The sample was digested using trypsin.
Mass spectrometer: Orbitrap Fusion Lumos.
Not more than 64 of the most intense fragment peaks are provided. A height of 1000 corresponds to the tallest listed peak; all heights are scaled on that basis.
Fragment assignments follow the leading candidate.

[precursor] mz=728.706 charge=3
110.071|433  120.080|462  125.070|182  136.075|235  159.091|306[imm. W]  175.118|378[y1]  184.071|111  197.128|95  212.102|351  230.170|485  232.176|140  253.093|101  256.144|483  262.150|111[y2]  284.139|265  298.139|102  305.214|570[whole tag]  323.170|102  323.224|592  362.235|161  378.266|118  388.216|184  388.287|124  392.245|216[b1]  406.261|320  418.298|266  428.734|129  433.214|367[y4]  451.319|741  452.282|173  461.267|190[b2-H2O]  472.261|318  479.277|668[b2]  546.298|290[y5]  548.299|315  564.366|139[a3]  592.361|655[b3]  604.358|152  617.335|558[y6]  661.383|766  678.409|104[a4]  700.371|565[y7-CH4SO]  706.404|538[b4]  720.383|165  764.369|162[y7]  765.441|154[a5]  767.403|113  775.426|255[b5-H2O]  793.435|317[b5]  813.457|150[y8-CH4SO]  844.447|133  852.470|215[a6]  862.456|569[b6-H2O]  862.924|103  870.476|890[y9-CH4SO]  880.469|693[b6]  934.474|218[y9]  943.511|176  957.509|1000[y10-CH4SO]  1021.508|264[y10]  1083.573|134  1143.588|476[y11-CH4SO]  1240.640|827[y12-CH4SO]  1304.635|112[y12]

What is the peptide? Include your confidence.
[+304.2071]-SSLNSSPWSGLM[+15.9949]ALGNSR - 0.99